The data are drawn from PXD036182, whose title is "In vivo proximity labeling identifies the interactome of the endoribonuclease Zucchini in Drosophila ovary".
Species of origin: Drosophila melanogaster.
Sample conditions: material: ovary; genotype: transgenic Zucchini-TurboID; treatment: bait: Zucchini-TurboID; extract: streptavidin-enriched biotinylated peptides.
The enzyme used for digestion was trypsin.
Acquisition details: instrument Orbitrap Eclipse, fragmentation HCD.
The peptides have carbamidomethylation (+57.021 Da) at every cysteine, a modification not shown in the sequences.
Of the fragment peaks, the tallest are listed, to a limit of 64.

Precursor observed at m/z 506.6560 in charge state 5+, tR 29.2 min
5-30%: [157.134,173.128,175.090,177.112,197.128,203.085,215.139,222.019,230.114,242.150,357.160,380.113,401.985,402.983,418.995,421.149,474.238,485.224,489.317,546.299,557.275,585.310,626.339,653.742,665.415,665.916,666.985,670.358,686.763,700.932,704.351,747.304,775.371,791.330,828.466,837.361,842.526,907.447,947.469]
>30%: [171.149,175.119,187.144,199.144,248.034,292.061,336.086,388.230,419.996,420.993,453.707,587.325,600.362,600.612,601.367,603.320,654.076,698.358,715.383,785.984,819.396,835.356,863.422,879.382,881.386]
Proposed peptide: VVMALGEYMKVHSHACIGGTNVR
Match probability: 90%
Modifications: only the fixed ones; Chemical formula: C108H177N33O31S3; Monoisotopic mass: 2528.2450 Da; Backbone bonds with an ion: 8 of 22; Observed mass: 2528.244 Da
Annotation: 171.149 a2; 175.119 y1; 199.144 b2; 388.230 y3; 474.238 y9²⁺; 546.299 y5; 585.310 y6-H2O; 603.320 y6; 704.351 y13²⁺; 863.422 b8; 947.469 y9